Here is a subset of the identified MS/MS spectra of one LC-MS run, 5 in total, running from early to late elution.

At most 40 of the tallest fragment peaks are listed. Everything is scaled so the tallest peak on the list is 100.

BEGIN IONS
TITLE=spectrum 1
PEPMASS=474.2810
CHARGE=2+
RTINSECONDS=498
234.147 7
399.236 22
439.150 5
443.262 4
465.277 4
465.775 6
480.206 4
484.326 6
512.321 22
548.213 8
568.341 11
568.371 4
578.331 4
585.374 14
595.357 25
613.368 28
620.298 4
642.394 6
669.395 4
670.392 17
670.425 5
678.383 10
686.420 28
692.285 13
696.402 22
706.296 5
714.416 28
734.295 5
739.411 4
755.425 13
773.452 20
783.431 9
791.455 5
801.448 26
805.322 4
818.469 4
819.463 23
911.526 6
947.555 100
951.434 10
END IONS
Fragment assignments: 234.147 is y2 | 791.455 is y7 | 399.236 is b3 | 512.321 is b4 | 613.368 is b5 | 714.416 is b6 | 801.448 is b7 | 595.357 is b5-H2O | 696.402 is b6-H2O | 783.431 is b7-H2O | 484.326 is a4 | 585.374 is a5 | 686.420 is a6 | 773.452 is a7 | 465.277 is precursor-H2O(2+) | 947.555 is precursor
Peptide call: RLEITTSK (confidence 0.99)

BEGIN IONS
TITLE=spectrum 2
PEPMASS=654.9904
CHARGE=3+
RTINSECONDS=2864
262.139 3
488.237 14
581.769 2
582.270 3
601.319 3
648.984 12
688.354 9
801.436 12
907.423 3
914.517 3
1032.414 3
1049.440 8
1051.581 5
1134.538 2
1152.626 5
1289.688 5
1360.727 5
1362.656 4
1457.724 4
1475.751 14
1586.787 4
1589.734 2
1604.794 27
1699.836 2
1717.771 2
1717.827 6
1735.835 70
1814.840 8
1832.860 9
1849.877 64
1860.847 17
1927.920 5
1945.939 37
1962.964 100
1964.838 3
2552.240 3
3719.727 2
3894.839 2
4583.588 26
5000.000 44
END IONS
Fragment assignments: 262.139 is y2 | 488.237 is y4 | 601.319 is y5 | 688.354 is y6 | 801.436 is y7 | 914.517 is y8 | 1051.581 is y9 | 1152.626 is y10 | 1289.688 is y11 | 1360.727 is y12 | 1604.794 is y14 | 1735.835 is y15 | 1849.877 is y16 | 1049.440 is b9 | 581.769 is b10(2+) | 1362.656 is b12 | 1475.751 is b13 | 1586.787 is y14-H2O | 1717.827 is y15-H2O | 1832.860 is y16-NH3 | 1032.414 is b9-NH3 | 1457.724 is b13-H2O | 648.984 is precursor-H2O(3+) | 1962.964 is precursor
Peptide call: INMEDAHTHILSLPEDK (confidence 0.99)

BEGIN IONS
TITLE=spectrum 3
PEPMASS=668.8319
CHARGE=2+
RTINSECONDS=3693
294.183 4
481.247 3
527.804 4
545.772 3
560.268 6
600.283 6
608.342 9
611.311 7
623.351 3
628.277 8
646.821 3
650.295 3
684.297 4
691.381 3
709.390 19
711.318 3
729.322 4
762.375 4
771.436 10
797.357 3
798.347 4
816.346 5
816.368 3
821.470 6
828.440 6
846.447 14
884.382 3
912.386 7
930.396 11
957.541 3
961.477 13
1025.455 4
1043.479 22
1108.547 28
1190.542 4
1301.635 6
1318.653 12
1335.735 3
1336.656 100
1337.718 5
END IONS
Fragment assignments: 294.183 is y2 | 608.342 is y5 | 709.390 is y6 | 846.447 is y7 | 961.477 is y8 | 481.247 is y8(2+) | 1108.547 is y9 | 611.311 is y10(2+) | 628.277 is b5 | 729.322 is b6 | 816.346 is b7 | 930.396 is b8 | 1043.479 is b9 | 1190.542 is b10 | 691.381 is y6-H2O | 828.440 is y7-H2O | 545.772 is y9-H2O(2+) | 711.318 is b6-H2O | 798.347 is b7-H2O | 912.386 is b8-H2O | 1025.455 is b9-H2O | 600.283 is a5 | 1336.656 is precursor
Peptide call: DLFDHTSNLFK (confidence 0.99)

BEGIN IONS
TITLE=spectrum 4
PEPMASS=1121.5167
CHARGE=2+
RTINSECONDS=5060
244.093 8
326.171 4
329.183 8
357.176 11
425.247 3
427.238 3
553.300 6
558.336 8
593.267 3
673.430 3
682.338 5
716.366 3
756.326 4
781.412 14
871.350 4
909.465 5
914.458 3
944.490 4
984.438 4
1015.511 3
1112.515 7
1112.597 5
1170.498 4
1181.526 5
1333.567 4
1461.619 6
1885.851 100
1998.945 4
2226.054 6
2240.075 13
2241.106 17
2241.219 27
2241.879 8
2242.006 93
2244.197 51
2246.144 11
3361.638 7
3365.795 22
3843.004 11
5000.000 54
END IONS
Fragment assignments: 593.267 is y5 | 756.326 is y6 | 871.350 is y7 | 984.438 is y8 | 1170.498 is y10 | 1333.567 is y11 | 1461.619 is y12 | 1885.851 is y16 | 1998.945 is y17 | 244.093 is b3 | 357.176 is b4 | 682.338 is b7 | 781.412 is b8 | 909.465 is b9 | 329.183 is y3-H2O | 1112.515 is precursor-H2O(2+) | 326.171 is internal-PLD | 553.300 is internal-PLDVQ | 716.366 is internal-PLDVQY
Peptide call: DAGIPLDVQYADIDYMDAEK (confidence 0.99)

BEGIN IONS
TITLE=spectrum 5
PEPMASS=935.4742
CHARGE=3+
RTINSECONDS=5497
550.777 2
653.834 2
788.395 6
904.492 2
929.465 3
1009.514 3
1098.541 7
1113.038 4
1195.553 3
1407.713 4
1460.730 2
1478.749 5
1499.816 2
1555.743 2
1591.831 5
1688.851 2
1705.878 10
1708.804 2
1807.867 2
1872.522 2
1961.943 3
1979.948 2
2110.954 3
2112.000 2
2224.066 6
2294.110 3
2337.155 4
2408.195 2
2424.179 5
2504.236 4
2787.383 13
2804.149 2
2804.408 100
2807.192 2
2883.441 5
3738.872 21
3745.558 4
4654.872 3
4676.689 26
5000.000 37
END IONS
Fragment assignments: 788.395 is y7 | 2408.195 is y22 | 653.834 is b11(2+) | 1407.713 is b12 | 1478.749 is b13 | 1591.831 is b14 | 1705.878 is b15 | 2504.236 is b22 | 1460.730 is b13-H2O | 1688.851 is b15-NH3 | 929.465 is precursor-H2O(3+) | 2804.408 is precursor
Peptide call: WPLIMDVSNHLTALNPDVPDFQPGK (confidence 0.90)

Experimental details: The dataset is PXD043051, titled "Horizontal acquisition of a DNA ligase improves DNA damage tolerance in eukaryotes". Taxonomy: Adineta vaga. Experimental condition: material: whole animal soluble protein extract. The digestion used trypsin. These spectra were measured on timsTOF Pro.